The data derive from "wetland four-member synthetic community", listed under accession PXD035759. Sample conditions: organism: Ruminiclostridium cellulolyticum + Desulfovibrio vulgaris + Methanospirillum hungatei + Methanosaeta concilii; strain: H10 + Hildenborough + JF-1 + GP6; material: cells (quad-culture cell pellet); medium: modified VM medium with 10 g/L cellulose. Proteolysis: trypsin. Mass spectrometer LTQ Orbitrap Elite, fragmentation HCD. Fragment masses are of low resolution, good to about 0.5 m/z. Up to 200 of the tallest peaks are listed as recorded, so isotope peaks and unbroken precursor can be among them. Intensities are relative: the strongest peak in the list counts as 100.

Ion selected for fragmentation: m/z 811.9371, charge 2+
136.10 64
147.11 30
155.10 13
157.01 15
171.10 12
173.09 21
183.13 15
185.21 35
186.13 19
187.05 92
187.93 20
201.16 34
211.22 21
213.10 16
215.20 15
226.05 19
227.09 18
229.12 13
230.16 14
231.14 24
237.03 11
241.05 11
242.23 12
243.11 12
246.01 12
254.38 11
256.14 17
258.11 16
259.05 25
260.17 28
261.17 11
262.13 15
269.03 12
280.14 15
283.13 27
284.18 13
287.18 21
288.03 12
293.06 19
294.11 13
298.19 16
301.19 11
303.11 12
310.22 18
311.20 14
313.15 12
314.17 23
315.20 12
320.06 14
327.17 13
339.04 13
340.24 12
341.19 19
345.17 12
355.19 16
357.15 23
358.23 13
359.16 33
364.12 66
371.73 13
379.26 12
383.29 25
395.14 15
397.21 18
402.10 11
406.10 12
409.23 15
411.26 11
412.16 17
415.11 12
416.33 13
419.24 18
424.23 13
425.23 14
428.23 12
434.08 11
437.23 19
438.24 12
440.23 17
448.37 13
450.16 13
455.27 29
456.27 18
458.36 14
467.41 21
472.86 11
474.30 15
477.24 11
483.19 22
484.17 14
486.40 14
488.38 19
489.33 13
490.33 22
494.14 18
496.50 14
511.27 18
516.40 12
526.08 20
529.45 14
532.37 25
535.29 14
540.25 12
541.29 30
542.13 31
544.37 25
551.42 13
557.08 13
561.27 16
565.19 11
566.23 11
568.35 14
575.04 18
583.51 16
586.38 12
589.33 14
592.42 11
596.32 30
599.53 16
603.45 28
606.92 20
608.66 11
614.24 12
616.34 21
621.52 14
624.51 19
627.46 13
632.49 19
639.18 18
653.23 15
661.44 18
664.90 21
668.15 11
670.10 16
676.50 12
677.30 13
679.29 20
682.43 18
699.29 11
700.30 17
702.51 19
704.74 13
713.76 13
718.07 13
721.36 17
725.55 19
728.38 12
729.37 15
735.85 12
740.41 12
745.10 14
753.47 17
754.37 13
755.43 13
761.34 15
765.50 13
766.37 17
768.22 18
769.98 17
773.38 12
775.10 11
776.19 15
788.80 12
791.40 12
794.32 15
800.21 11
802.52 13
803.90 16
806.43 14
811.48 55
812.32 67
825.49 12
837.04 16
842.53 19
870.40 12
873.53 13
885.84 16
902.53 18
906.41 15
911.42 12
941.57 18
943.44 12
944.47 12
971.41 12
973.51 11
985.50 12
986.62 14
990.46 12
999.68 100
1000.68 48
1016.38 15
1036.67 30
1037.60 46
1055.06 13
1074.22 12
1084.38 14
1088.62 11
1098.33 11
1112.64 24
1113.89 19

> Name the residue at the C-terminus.
Lysine, symbol K.

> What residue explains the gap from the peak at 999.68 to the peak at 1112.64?
Between the peaks lies a gap of 112.96, matching leucine or isoleucine (L/I), for which the residue mass is 113.08.

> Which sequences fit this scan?
1) AEYFLPTVVDDLIK (very high)

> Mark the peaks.
136.10: Y immonium | 147.11: y1 | 173.09: a2 | 201.16: b2 | 260.17: y2 | 364.12: b3 | 483.19: a4 | 488.38: y4 | 511.27: b4 | 596.32: a5 | 721.36: b6 | 902.53: y8 | 999.68: y9 | 1000.68: y9 isotope | 1112.64: y10